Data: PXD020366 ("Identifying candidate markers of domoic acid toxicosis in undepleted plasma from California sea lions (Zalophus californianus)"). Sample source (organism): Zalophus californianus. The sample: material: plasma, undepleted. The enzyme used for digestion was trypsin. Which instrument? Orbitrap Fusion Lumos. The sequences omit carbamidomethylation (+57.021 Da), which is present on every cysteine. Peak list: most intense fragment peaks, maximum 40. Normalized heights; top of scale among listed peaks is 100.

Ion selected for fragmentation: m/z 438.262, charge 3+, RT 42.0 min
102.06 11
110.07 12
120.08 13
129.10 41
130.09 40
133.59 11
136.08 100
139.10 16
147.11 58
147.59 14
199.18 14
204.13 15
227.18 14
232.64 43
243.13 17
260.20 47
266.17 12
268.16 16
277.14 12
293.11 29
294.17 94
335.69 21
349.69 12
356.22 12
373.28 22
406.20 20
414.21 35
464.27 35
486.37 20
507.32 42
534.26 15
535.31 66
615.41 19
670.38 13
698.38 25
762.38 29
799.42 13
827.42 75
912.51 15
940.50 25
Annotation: y1 at 147.11; y2 at 260.20; y3 at 373.28; y4 at 486.37; y5 at 615.41; b2 at 294.17; b2^2 at 147.59; b3^2 at 204.13; b4 at 464.27; b4^2 at 232.64; b5 at 535.31; b5^2 at 268.16; b6 at 698.38; b6^2 at 349.69; b7 at 827.42; b7^2 at 414.21; b8 at 940.50; y1-H2O at 129.10; y1-NH3 at 130.09; b2-NH3 at 277.14; a2 at 266.17; a5 at 507.32; a6 at 670.38; a7 at 799.42; a8 at 912.51; internal LL-CO at 199.18; internal LL at 227.18; internal EL at 243.13; internal YE at 293.11; internal ELL at 356.22; internal YEL at 406.20; imm(E) at 102.06; imm(H) at 110.07; imm(Y) at 136.08
What it could be:
- RHLGAYELLLK (prob. 99%)
Molecular formula: C61H101N17O15
Bonds covered: 9 of 10
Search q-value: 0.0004
Observed mass: 1311.764 Da